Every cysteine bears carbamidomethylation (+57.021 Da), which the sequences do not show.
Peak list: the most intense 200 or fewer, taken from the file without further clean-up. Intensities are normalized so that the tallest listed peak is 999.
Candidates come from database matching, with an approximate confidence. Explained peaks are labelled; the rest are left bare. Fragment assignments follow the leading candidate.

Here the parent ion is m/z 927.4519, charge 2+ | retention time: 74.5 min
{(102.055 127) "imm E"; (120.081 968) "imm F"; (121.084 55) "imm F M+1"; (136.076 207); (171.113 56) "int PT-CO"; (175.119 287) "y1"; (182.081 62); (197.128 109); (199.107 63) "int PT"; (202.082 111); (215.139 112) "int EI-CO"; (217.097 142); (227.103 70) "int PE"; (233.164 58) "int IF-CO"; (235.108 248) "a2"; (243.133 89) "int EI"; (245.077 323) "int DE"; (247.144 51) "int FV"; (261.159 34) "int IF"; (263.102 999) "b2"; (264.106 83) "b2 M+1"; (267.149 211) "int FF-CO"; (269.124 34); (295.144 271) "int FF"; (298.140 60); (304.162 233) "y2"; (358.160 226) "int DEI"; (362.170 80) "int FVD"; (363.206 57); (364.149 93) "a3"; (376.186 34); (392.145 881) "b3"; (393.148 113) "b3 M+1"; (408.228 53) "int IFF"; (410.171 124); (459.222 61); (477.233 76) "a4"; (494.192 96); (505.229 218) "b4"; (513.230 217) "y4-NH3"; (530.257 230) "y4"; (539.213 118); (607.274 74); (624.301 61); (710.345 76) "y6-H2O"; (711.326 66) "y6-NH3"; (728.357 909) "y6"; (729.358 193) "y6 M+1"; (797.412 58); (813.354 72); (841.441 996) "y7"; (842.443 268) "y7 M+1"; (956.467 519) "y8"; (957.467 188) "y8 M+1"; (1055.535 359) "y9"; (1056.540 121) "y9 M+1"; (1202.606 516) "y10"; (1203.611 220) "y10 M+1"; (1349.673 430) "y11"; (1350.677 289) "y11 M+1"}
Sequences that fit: {"FDEIFFVDLPTPEER": "99%"}
Calculated mass: 1852.8883 Da | Mass error: +0.5 ppm | Explained intensity: 89% | Bonds covered: 11 of 14 | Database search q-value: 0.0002 | Source protein: Uncharacterized AAA domain-containing protein ycf46 (Synpcc7942_0417, Q31R70) | Protein positions: 386-400 | Taxon: Synechococcus elongatus | Observed mass: 1852.889 Da | Residues whose order the peaks leave open: F1-D2, P10-T11, P12-E13

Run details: The sample originates from Synechococcus elongatus PCC 7942 = FACHB-805. The study examines how thylakoid membranes and photosynthetic complexes are formed in the cyanobacterium Synechococcus elongatus PCC 7942. Thylakoid biogenesis was modulated by light: cultures were grown 14 days under growth light or high light, then the high-light culture was moved to low light for 5 days. Thylakoid membrane proteomes were compared across these stages by label-free quantification. Recorded for this sample: strain: PCC 7942; material: isolated thylakoid membranes; genotype: wild type; medium: BG11; treatment: growth light (40 µmol photons m-2 s-1); time: 14 days. Proteins were subjected to digestion with trypsin. The mass spectrometer was Q Exactive.